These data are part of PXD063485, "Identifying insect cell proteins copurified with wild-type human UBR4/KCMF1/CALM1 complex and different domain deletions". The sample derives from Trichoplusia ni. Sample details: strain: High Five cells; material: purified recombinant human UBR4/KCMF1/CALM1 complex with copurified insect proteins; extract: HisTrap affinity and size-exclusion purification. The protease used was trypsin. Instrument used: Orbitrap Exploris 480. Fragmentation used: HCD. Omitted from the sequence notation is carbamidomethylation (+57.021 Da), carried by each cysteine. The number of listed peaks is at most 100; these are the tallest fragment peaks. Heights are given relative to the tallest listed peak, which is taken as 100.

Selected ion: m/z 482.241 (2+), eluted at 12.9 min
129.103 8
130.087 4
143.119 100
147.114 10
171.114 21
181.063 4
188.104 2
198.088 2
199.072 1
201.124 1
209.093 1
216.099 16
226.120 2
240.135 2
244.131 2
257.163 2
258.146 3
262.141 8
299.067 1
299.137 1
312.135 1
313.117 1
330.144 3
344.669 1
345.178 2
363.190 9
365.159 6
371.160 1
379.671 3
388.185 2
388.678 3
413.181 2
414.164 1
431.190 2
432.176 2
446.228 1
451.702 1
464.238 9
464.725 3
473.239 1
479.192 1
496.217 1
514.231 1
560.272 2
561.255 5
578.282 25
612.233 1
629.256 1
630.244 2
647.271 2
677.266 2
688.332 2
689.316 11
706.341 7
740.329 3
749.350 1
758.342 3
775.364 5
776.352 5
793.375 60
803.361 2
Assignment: GLSQNTTDK - firm
Modifications: none
Chemical formula: C38H66N12O17
Matched intensity: 87%
Bond coverage: 7 of 8
From protein: Protein alan shepard (LOC113498558, A0A7E5W1L4)
Protein positions: 172-180
Observed mass: 962.467 Da
Residues whose order the peaks leave open: G1-L2
Labelled peaks: 129.103 is y1-18 | 130.087 is y1-17 | 143.119 is a2 | 147.114 is y1 | 171.114 is b2 | 188.104 is internal SQ-28 | 198.088 is internal SQ-18 | 201.124 is internal LS | 216.099 is internal SQ | 240.135 is b3-18 | 244.131 is y2-18 | 258.146 is b3 | 262.141 is y2 | 312.135 is internal SQN-18 | 330.144 is internal SQN | 344.669 is y6-18^2 | 345.178 is y3-18 | 363.190 is y3 | 388.185 is y7-18^2 | 388.678 is y7-17^2 | 431.190 is internal SQNT | 432.176 is internal NTTD | 446.228 is y4-18 | 464.238 is y4 | 473.239 is prec-18^2 | 560.272 is y5-18 | 561.255 is y5-17 | 578.282 is y5 | 688.332 is y6-18 | 689.316 is y6-17 | 706.341 is y6 | 775.364 is y7-18 | 776.352 is y7-17 | 793.375 is y7